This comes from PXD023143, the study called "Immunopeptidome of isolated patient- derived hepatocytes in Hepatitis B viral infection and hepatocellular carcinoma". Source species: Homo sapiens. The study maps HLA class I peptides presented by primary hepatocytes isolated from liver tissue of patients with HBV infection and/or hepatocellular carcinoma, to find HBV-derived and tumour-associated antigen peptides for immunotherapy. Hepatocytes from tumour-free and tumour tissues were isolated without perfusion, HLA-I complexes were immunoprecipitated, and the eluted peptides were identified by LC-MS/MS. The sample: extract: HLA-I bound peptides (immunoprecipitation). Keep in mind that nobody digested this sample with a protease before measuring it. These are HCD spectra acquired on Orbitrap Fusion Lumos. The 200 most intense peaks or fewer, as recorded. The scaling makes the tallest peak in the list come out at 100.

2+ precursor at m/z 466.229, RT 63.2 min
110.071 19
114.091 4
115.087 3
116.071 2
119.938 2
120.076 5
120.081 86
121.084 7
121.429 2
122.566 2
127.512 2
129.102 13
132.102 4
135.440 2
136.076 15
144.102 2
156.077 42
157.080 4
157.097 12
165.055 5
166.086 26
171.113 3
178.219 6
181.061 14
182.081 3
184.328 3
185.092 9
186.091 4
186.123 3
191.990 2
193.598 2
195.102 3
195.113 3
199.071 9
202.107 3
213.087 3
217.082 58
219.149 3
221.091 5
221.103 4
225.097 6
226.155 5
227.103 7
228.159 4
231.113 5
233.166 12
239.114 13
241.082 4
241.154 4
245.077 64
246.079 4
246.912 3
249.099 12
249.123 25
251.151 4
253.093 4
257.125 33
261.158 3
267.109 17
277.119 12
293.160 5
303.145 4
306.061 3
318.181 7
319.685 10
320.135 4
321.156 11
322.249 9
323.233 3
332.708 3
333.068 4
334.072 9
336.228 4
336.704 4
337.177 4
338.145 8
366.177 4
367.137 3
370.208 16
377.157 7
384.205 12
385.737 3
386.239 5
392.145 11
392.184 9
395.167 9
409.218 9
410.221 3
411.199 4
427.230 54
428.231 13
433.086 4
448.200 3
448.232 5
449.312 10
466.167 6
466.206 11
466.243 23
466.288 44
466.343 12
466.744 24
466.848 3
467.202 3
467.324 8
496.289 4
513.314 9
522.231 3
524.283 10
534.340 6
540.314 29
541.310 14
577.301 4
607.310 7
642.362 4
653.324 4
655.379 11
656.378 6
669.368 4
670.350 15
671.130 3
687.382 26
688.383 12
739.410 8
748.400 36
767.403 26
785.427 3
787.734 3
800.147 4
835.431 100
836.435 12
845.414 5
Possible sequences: {"DEFLGLTH": "99%"}
Mods: none
Share of listed intensity explained: 36%
Bonds covered: 6 of 7
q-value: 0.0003
Neutral mass: 930.443 Da
Order not shown by the fragments: D1-E2
Ions assigned: 120.081 (imm F); 245.077 (b2+); 217.082 (a2+); 427.230 (y4+); 156.077 (y1+); 257.125 (y2+); 540.314 (y5+); 687.382 (y6+); 110.071 (imm H); 370.208 (y3+); 239.114 (y2-H2O+); 428.231 (y4+ M+1); 688.383 (y6+ M+1); 392.145 (b3+); 409.218 (y4-H2O+); 121.084 (imm F M+1); 318.181 (internal FLG); 246.079 (b2+ M+1); 157.080 (y1+ M+1); 669.368 (y6-H2O+); 410.221 (y4-H2O+ M+1)